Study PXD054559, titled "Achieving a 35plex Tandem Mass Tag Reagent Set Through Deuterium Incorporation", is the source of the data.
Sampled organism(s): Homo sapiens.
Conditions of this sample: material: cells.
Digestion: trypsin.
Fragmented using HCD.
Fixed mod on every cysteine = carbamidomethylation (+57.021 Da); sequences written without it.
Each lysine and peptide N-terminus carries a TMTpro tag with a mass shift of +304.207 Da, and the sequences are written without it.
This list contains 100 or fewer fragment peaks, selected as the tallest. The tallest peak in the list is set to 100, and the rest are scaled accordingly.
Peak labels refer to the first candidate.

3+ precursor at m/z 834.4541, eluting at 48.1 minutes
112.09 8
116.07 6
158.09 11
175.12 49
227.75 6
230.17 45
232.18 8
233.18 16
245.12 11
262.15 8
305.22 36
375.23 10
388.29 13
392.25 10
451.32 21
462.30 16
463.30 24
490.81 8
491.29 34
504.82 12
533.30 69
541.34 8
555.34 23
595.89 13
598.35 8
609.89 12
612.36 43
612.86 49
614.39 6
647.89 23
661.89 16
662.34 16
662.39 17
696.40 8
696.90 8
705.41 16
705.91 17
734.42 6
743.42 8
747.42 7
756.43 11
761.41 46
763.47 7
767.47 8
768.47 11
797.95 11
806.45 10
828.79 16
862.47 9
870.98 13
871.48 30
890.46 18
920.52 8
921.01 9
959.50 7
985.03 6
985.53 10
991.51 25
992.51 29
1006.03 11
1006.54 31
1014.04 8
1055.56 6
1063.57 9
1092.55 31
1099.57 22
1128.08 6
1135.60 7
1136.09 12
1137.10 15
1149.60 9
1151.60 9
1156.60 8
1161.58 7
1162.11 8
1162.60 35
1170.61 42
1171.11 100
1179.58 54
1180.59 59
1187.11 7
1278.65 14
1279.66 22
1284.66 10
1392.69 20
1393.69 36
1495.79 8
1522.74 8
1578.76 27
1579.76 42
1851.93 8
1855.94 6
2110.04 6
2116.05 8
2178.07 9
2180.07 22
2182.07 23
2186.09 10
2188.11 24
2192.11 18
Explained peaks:
m/z 533.30: y5
m/z 1180.59: y11 iso1
m/z 1179.58: y11
m/z 612.86: b5++ iso1
m/z 175.12: y1
m/z 761.41: y7
m/z 612.36: b5++
m/z 1579.76: y15 iso1
m/z 305.22: tag ion
m/z 491.29: b1
m/z 1092.55: y10
m/z 992.51: y9 iso1
m/z 1578.76: y15
m/z 991.51: y9
m/z 463.30: a1
m/z 555.34: b4++
m/z 1392.69: y13
m/z 890.46: y8
m/z 662.39: b6++ iso1
m/z 705.91: b7++ iso1
m/z 661.89: b6++
m/z 705.41: b7++
m/z 662.34: y6
m/z 462.30: b2++
m/z 828.79: precursor-NH3+++
m/z 1278.65: y12
m/z 870.98: b10++
m/z 158.09: y1-NH3
m/z 797.95: b9-NH3++
m/z 245.12: y2-NH3
m/z 1006.03: y16++
m/z 375.23: y3
m/z 806.45: b9++
m/z 985.53: b12++ iso1
m/z 862.47: b10-NH3++
m/z 262.15: y2
m/z 696.90: b7-NH3++
m/z 490.81: b3++
m/z 696.40: b7-H2O++
m/z 112.09: imm. R-NH3
m/z 920.52: b11++
m/z 747.42: b8-NH3++
m/z 1161.58: y11-H2O
m/z 1055.56: b14-NH3++
m/z 985.03: b12++
Likeliest peptide: WKGENVSTTEVEGTLSR (0.99)
Modifications: only the fixed ones
Explained intensity: 53%
Bond coverage: 15 of 16
Protein: Long-chain fatty acid transport protein 4 (SLC27A4, Q6P1M0)
Protein positions: 511-527
Measured neutral mass: 2500.340 Da
Residues whose order the peaks leave open: G13-T14